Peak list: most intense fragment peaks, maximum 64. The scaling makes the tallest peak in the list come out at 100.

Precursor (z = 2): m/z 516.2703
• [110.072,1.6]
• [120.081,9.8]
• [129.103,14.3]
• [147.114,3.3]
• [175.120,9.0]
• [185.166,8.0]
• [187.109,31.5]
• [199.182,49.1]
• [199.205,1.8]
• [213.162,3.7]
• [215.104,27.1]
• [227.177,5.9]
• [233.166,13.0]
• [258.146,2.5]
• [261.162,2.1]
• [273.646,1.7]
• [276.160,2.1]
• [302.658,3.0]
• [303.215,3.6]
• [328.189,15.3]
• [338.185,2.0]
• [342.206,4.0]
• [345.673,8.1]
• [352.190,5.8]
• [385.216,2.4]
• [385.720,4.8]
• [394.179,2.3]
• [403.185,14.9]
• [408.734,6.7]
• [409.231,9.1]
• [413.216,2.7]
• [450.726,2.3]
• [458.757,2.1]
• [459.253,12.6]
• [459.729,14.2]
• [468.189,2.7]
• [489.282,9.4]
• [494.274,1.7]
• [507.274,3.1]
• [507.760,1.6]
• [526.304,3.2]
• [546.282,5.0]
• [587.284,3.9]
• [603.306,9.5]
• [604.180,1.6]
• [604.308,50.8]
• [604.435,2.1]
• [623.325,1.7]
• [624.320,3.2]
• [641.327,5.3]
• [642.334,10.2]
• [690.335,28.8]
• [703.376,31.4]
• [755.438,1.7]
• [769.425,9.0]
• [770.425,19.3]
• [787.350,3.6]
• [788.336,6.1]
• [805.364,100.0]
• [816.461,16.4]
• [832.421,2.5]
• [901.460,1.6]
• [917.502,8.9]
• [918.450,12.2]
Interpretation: LIDSGHAYR (0.99)
Precursor error: +6.3 ppm | Share of listed intensity explained: 43% | Bond coverage: 8 of 8 | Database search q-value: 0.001 | Observed mass: 1030.526 Da | Residues whose order the peaks leave open: none
Marked peaks: 175.12 (y1) | 338.19 (y2) | 546.28 (y4) | 273.65 (y4++) | 603.31 (y5) | 690.34 (y6) | 345.67 (y6++) | 805.36 (y7) | 403.19 (y7++) | 918.45 (y8) | 459.73 (y8++) | 227.18 (b2) | 342.21 (b3) | 623.33 (b6) | 787.35 (y7-H2O) | 788.34 (y7-NH3) | 394.18 (y7-H2O++) | 450.73 (y8-H2O++) | 199.18 (a2) | 507.76 (precursor-NH3++) | 110.07 (H immonium)

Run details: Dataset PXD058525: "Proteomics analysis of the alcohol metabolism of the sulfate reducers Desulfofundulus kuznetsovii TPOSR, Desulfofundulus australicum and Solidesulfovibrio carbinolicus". Sample details: material: cells; genotype: wild type; treatment: electron donor: methanol; dose: 20 mM; medium: sulfate basal medium with cobalt and vitamin B12; time: mid-exponential phase. Proteins were digested with trypsin. Instrument: Orbitrap Exploris 480 (fragmentation by HCD).